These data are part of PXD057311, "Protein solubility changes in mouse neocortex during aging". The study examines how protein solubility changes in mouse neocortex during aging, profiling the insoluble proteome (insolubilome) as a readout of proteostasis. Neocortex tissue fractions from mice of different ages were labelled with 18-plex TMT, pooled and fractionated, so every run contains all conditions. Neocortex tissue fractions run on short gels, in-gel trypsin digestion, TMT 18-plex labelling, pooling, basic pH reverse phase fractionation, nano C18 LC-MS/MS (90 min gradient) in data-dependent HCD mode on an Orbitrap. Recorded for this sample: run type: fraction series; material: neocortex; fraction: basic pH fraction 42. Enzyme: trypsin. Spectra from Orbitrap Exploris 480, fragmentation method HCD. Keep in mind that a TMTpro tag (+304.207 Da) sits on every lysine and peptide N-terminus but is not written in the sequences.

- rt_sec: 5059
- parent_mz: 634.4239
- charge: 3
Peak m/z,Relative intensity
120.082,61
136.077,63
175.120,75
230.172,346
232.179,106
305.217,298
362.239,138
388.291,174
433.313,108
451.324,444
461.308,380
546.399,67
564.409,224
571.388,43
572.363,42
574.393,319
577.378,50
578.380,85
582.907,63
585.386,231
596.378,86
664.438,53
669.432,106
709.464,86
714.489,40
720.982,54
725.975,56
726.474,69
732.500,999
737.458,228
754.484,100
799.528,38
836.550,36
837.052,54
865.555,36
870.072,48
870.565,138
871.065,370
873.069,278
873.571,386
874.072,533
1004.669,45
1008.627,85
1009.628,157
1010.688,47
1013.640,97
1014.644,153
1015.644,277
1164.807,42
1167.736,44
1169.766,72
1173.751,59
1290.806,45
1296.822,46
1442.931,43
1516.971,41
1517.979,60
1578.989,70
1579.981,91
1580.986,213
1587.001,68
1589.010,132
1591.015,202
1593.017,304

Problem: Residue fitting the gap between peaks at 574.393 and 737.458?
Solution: A gap of 163.065 fits tyrosine (Y), residue mass 163.063.

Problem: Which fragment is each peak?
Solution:
- 451.32: y1
- 564.41: y2
- 732.50: y4
- 1164.81: y5
- 582.91: y5++
- 664.44: y6++
- 720.98: y7++
- 362.24: b1
- 461.31: b2
- 574.39: b3
- 737.46: b4
- 1169.77: b5
- 585.39: b5++
- 669.43: b7++
- 725.98: b8++
- 714.49: y4-H2O
- 433.31: a2
- 546.40: a3
- 709.46: a4
- 136.08: immonium Y
- 305.22: whole tag
- 726.47: b8++ iso1

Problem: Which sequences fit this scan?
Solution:
#1 GVIYKPAIK (confidence 99%)

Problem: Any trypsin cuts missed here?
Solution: Missed cleavages: none.

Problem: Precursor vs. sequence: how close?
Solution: The calculated m/z comes out at 634.4183, for an error of +8.8 ppm.